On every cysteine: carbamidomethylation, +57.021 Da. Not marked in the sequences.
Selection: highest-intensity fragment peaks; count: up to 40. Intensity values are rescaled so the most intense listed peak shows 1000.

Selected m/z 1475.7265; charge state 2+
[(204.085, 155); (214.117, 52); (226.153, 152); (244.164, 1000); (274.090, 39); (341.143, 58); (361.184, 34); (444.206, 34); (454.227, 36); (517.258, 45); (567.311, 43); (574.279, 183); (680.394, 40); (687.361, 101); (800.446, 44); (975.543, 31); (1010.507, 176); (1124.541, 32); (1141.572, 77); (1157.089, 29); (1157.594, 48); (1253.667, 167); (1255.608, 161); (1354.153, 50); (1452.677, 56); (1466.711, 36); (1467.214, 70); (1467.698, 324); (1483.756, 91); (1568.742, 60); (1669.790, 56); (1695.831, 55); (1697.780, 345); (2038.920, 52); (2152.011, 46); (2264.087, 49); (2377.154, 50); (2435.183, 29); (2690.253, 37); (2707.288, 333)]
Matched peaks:
m/z 214.117: b2
m/z 226.153: y2-H2O
m/z 244.164: y2
m/z 341.143: int. EPGG
m/z 361.184: b3
m/z 454.227: int. PGGEL
m/z 517.258: y5
m/z 567.311: int. PGGELL
m/z 574.279: y6
m/z 687.361: y7
m/z 800.446: y8
m/z 1124.541: b9-NH3
m/z 1141.572: b9
m/z 1253.667: y13
m/z 1255.608: b10
m/z 1354.153: b25++
m/z 1466.711: p-H2O++
m/z 1467.214: p-NH3++
m/z 1467.698: b12
m/z 1483.756: y15
m/z 1568.742: b13
m/z 1669.790: a14
m/z 1695.831: y17
m/z 1697.780: b14
m/z 2264.087: b20
m/z 2377.154: b21
m/z 2690.253: b25-NH3
m/z 2707.288: b25
Possible sequences:
* NVFSFYLNRNPDTEPGGELLLGGTDPK, 0.90
Formula: C132H200N34O43
Share of listed intensity explained: 84%
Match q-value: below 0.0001
Residues whose order the peaks leave open: N1-V2, S4-R9, P11-D12, P15-L19, G23-D25, P26-K27

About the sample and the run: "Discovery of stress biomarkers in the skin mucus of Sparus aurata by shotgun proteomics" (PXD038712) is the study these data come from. Sampled organism(s): Sparus aurata. Experimental condition: material: skin mucus; treatment: hypoxia. The proteins underwent trypsin digestion. Instrument: Q Exactive.